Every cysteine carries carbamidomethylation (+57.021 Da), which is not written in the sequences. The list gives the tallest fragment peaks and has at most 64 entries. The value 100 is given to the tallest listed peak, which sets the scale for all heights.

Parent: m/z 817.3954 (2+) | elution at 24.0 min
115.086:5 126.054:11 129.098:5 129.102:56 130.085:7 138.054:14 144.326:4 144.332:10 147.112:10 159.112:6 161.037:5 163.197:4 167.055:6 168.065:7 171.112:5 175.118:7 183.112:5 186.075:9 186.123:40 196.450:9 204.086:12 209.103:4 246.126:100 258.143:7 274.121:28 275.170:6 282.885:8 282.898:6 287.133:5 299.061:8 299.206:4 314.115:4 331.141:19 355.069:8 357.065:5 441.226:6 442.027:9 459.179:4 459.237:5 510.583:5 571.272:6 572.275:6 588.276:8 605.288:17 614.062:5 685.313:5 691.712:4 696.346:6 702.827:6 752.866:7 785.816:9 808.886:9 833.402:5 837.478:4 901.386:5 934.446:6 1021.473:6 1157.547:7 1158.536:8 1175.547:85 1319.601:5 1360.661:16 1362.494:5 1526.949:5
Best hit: CIGKPGSTLDNSEQK (99%)
Explained intensity: 66%; Bond coverage: 10 of 14; Protein match: Mitochondrial import inner membrane translocase subunit (Tim13, A0A0B4KJH9); Protein's organism: Sparus aurata; Neutral mass: 1632.776 Da
Annotation:
a2	246.126
y11	1175.547
y1-H2O	129.102
internal-GK	186.123
b2	274.121
b3	331.141
y5	605.288
y13	1360.661
y1	147.112
precursor-NH3(2+)	808.886
y11(2+)	588.276
y11-NH3	1158.536
y2-NH3	258.143
y1-NH3	130.085
y11-H2O	1157.547
b4-H2O	441.226
y8	934.446
y2	275.170
b11(2+)	572.275
internal-PGSTLD	571.272
y9	1021.473
b4	459.237
y7	833.402
internal-IG	171.112
internal-IGK	299.206
internal-NSEQ	459.179

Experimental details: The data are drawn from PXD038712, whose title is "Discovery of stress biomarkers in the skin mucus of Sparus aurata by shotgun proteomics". The sample under study is from Sparus aurata. The sample: material: skin mucus; treatment: hypoxia. Proteins were proteolysed with trypsin. Note that the instrument was Q Exactive.